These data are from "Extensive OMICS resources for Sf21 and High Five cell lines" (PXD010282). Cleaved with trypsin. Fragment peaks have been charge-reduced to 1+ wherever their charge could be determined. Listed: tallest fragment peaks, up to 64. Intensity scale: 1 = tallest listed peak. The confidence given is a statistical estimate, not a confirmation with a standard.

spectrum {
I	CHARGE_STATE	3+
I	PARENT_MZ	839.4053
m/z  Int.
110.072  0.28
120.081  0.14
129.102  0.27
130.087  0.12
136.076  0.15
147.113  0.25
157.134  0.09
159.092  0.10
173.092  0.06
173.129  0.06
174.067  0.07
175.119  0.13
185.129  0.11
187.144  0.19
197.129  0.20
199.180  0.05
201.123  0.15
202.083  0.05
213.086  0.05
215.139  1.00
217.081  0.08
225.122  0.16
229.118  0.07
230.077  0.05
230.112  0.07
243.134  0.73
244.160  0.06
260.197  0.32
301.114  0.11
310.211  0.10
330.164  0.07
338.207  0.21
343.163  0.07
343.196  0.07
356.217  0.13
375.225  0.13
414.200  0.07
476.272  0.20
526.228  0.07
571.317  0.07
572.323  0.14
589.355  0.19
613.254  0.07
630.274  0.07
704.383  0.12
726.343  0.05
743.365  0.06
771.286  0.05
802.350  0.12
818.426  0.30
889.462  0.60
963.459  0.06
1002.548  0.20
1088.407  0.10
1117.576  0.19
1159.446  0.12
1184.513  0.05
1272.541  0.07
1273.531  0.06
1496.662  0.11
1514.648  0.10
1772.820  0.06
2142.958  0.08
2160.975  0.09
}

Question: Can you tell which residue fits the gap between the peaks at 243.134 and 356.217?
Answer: The difference is 113.083, which corresponds to leucine or isoleucine (L/I), residue mass 113.084.

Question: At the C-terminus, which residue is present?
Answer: K (lysine).

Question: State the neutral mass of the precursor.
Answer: M = (m/z − 1.00728) × 3 = 2515.194 Da.

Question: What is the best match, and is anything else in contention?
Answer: ELIATSEHSTDNTDIANDLTDLK (0.99)

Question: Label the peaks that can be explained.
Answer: imm. H at 110.072, y(1)-H2O at 129.102, y(1)-NH3 at 130.087, y(1) at 147.113, IA-CO internal at 157.134, AT internal at 173.092, IA internal at 185.129, DI-CO internal at 201.123, DN-CO internal at 202.083, a(2) at 215.139, SE internal at 217.081, b(2)-H2O at 225.122, DI internal at 229.118, DN internal at 230.077, b(2) at 243.134, y(2) at 260.197, AND internal at 301.114, TDI internal at 330.164, b(3)-H2O at 338.207, NDL internal at 343.163, b(3) at 356.217, y(3) at 375.225, DIAN internal at 414.200, y(4) at 476.272, y(5) at 589.355, y(6) at 704.383, y(7) at 818.426, y(8) at 889.462, y(9) at 1002.548, y(10) at 1117.576, b(14)-H2O at 1496.662, b(14) at 1514.648, y(16) at 1772.820, y(20) at 2160.975

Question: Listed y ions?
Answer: y1, y2, y3, y4, y5, y6, y7, y8, y9, y10, y16 and y20.

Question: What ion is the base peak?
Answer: The ion at m/z 215.139 is a(2), corresponding to the first 2 residues (EL), charge 1+, minus CO.

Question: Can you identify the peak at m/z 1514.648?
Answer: Ion: b(14). m/z: 1514.648. Corresponds to the first 14 residues (ELIATSEHSTDNTD), charge 1+.